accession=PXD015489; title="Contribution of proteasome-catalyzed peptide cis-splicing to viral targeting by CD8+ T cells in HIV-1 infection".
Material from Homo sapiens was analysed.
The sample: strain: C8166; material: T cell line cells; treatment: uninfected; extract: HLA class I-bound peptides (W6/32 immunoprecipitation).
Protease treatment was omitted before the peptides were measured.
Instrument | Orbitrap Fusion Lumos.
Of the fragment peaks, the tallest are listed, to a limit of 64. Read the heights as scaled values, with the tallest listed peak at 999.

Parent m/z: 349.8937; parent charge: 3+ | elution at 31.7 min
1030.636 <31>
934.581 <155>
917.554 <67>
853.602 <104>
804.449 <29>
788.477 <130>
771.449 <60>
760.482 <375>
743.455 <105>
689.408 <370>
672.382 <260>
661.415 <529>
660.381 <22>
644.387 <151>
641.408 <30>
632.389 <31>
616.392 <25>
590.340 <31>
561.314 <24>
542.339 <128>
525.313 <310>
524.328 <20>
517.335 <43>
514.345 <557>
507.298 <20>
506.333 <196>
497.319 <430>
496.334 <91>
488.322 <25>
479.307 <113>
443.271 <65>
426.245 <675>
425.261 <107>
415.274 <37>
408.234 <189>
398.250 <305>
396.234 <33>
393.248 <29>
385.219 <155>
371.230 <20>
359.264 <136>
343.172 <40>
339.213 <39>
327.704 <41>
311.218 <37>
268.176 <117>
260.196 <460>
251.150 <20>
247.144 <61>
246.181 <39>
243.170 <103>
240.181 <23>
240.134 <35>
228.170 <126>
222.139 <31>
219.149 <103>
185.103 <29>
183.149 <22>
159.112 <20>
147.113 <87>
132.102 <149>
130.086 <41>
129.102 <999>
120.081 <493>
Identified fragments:
y1 132.102
y2 260.196
y3 359.264
y4 506.333
b4 443.271
b4^2+ 222.139
b5 542.339
b6 689.408
b7 788.477
y2-NH3 243.170
y4-H2O 488.322
b2-NH3 268.176
b3-NH3 339.213
b4-H2O 425.261
b4-NH3 426.245
b5-H2O 524.328
b5-NH3 525.313
b6-NH3 672.382
b7-NH3 771.449
a4 415.274
a5 514.345
a6 661.415
a7 760.482
int VF-CO 219.149
int VK 228.170
int VF 247.144
imm F 120.081
Likeliest peptide: KRASVFVKL
Confidence: firm
Mods: none
Elemental formula: C49H86N14O11
Monoisotopic mass: 1046.6600 Da
Stretches of unproven order: K1-S4